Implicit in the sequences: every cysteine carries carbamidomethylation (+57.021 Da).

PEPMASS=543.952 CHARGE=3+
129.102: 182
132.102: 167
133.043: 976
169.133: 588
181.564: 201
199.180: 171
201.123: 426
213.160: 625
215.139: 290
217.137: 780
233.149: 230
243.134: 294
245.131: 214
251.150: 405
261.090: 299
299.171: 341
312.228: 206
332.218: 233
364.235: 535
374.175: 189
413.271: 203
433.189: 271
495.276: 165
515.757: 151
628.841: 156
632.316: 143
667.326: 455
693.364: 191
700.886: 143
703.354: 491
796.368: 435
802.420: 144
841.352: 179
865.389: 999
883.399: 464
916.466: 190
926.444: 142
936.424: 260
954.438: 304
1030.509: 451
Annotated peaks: 632.32 [y6]; 703.35 [y7]; 802.42 [y8]; 916.47 [y9]; 1030.51 [y10]; 515.76 [y10^2]; 628.84 [y12^2]; 693.36 [y13^2]; 245.13 [b2]; 374.18 [b3]; 217.14 [a2]
Candidate sequences: {"IMELINNVAKAHGGY": "confident"}
Modified residues: none
Chemical formula: C72H116N20O21S
Intensity explained: 23%
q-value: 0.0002
Organism: Homo sapiens
Precursor neutral mass: 1628.834 Da
Residues the ladder does not order: I1-M2, K10-Y15

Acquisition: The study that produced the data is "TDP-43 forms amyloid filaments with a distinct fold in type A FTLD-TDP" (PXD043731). The sample originates from Homo sapiens. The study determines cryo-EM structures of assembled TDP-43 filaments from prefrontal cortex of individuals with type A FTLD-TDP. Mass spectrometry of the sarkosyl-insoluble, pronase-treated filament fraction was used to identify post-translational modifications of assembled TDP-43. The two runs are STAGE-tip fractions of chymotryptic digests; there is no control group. Digestion of the proteins employed chymotrypsin. Mass spectrometer: Orbitrap Eclipse. Fragmentation method: HCD.